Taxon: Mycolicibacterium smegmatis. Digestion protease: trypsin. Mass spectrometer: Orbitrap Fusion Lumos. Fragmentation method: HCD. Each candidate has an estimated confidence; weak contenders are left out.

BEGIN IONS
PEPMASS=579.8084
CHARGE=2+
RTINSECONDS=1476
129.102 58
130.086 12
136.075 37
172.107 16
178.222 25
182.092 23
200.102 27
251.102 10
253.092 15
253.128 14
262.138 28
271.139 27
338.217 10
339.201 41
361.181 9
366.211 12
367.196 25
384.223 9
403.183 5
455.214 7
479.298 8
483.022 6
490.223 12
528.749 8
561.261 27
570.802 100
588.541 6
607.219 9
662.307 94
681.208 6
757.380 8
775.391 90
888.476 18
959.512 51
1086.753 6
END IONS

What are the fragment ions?
y3 +ADR (361.181), y4 +E (490.223), y5 +A (561.261), y6 +T (662.307), y7 +L (775.391), y8 +I (888.476), y9 +A (959.512), b2 +QA (200.102), b3 +A (271.139), b4 +I (384.223), y7-H2O (757.380), b2-H2O (182.092), b3-H2O (253.128), b4-H2O (366.211), b4-NH3 (367.196), b5-H2O (479.298), a2 (172.107), p-H2O++ (570.802)

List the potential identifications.
QAAILTAEADR
Estimated probability: 0.99

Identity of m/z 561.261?
m/z 561.261 corresponds to y5, i.e. the last 5 residues (AEADR), charge 1+.

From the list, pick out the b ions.
b2, b3 and b4.

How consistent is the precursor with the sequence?
Since the calculated m/z is 579.8093, the error works out to -1.6 ppm.

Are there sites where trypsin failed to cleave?
Missed sites: 0.